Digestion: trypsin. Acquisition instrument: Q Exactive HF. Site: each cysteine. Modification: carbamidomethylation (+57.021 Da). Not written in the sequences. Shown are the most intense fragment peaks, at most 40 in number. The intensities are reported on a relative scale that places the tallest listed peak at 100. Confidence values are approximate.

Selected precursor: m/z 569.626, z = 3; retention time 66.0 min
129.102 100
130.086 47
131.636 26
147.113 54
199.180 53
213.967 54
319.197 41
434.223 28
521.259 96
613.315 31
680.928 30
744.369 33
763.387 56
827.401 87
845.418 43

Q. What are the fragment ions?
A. y1 +K = 147.11, y3 +TA = 319.20, y4 +D = 434.22, y5 +S = 521.26, y7 +EL = 763.39, b6 = 744.37, b7 +T = 845.42, y1-H2O = 129.10, y1-NH3 = 130.09, b7-H2O = 827.40, a2 = 199.18

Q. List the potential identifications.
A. LLDRDMTVELSDTAK
Assignment confidence: 0.99
Lower-ranked matches: nothing close

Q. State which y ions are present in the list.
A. y1, y3, y4, y5 and y7.

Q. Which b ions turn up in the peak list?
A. b6 and b7.

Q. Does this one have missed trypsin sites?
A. 1, namely after R4.

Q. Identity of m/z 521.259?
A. For m/z 521.259, the assignment is y5: the last 5 residues (SDTAK), charge 1+.